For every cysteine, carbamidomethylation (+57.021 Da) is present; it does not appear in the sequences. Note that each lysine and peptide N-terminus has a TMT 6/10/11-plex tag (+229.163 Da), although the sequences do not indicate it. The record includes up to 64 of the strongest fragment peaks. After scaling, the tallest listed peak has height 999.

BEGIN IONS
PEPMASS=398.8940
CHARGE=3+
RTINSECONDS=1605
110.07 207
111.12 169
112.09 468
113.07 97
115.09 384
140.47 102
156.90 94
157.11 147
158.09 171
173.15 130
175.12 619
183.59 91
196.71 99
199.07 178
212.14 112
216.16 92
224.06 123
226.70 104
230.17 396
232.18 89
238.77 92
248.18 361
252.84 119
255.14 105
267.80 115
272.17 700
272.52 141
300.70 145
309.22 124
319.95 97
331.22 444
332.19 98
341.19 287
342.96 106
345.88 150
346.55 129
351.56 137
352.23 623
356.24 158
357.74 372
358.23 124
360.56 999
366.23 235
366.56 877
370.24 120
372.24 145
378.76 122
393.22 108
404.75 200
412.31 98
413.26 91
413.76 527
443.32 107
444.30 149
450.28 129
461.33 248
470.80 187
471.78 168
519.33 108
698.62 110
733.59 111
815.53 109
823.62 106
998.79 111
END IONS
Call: TLRRS[Phospho]PR [0.99]
PTMs: phosphorylation on S5
Molecular formula: C44[13C]4H89N17[15N]O15P
Error: +0.4 ppm
Cleavages seen: 6 of 6
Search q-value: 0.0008
Protein match: Remodeling and spacing factor 1 (RSF1, Q96T23)
Protein's organism: Homo sapiens
Neutral mass: 1193.660 Da
Peaks accounted for:
y2: 272.17
y1: 175.12
immonium R-NH3: 112.09
b1: 331.22
tag ion: 230.17
y3-H3PO4: 341.19
precursor-H3PO4^3: 366.23
y1-NH3: 158.09
b2: 444.30
y1-H2O: 157.11
b3^2: 300.70
b4^2: 378.76
b4-NH3^2: 370.24
precursor-NH3^3: 393.22
y2-NH3: 255.14

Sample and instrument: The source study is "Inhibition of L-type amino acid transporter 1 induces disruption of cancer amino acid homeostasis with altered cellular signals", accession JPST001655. Origin (species): Homo sapiens. Recorded for this sample: material: biliary tract cancer cells; strain: KKU-100; time: 15 min; extract: Fe(III)-IMAC phosphopeptide enrichment. Protease: trypsin. Data acquired on Q Exactive.